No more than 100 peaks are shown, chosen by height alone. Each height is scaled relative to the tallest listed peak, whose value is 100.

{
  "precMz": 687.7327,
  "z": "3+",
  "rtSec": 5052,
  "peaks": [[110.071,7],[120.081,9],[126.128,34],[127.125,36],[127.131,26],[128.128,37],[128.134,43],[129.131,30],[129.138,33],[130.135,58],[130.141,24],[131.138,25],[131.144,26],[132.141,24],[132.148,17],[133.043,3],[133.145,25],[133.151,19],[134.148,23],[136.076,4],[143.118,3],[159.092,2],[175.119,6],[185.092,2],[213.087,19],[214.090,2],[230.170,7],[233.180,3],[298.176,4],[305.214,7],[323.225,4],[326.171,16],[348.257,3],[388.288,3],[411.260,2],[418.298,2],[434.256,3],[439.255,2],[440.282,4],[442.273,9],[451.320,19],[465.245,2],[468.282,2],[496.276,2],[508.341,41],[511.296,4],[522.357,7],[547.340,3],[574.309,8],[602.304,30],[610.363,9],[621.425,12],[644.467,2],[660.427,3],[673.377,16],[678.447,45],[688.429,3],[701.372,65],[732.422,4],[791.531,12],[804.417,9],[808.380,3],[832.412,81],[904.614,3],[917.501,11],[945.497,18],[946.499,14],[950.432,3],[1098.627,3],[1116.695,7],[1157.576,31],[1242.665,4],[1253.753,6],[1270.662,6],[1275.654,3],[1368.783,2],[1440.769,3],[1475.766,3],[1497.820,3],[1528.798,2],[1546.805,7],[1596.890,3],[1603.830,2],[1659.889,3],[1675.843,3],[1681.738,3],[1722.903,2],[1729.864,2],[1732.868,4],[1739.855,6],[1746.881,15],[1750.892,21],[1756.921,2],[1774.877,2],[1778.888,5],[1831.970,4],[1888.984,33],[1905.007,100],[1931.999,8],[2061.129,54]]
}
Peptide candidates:
  (+304.21)-HC(+57.02)VMLPDLLGLGK(+304.21), probability 99%
PTMs: a TMTpro tag on the N-terminus, carbamidomethylation on C2 and a TMTpro tag on K13
Precursor mass error: -0.4 ppm
Explained intensity: 71%
Cleavages seen: 11 of 12
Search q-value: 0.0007
Measured neutral mass: 2060.176 Da
Residues the ladder does not order: P6-D7
Peaks accounted for: 110.071 H immonium | 126.128 tag reporter | 127.125 tag reporter | 127.131 tag reporter | 128.128 tag reporter | 128.134 tag reporter | 129.131 tag reporter | 129.138 tag reporter | 130.135 tag reporter | 130.141 tag reporter | 131.138 tag reporter | 131.144 tag reporter | 132.141 tag reporter | 132.148 tag reporter | 133.043 C(cam) immonium | 133.145 tag reporter | 133.151 tag reporter | 134.148 tag reporter | 185.092 int PD-28 | 213.087 int PD | 214.090 int PD 13C | 305.214 tag ion | 326.171 int LPD | 439.255 int LPDL | 442.273 b1 | 451.320 y1 | 496.276 int PDLLG | 508.341 y2 | 574.309 a2 | 602.304 b2 | 621.425 y3 | 673.377 a3 | 678.447 y4 | 701.372 b3 | 791.531 y5 | 804.417 a4 | 832.412 b4 | 904.614 y6 | 917.501 a5 | 945.497 b5 | 946.499 b5 13C | 1116.695 y8 | 1157.576 b7 | 1242.665 a8 | 1270.662 b8 | 1440.769 b10

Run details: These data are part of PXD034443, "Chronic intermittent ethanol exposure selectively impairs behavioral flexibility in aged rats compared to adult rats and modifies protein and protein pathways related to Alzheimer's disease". Species of origin: Rattus norvegicus. Recorded for this sample: material: hippocampus; time: young adult (8 weeks old at start); tmt mix: ethanol gavage and water gavage rats; fraction: 19. Digest: trypsin. Spectrometer: Q Exactive HF.